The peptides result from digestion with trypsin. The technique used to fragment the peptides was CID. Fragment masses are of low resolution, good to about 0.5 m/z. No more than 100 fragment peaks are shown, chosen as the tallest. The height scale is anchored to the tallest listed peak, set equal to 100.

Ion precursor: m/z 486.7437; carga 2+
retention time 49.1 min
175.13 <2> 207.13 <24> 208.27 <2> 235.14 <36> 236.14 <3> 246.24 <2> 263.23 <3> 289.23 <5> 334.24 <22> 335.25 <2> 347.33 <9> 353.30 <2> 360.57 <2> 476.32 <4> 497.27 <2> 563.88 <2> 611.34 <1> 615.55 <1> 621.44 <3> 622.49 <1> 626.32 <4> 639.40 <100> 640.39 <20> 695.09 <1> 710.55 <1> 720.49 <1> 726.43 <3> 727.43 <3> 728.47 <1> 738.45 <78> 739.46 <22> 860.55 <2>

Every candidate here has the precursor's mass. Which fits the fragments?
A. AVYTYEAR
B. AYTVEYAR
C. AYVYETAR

Option C: AYVYETAR. b and y ions matched in the spectrum: 5 for A, 6 for B and 11 for C.

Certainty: high, 99%
Identified fragments: y1 175.13 | y2 246.24 | y3 347.33 | y4 476.32 | y5 639.40 | y6 738.45 | b2 235.14 | b3 334.24 | b4 497.27 | b5 626.32 | b6 727.43 | y5-H2O 621.44 | a2 207.13 | y5-H2O 13C 622.49 | y5 13C 640.39 | b6 13C 728.47 | y6 13C 739.46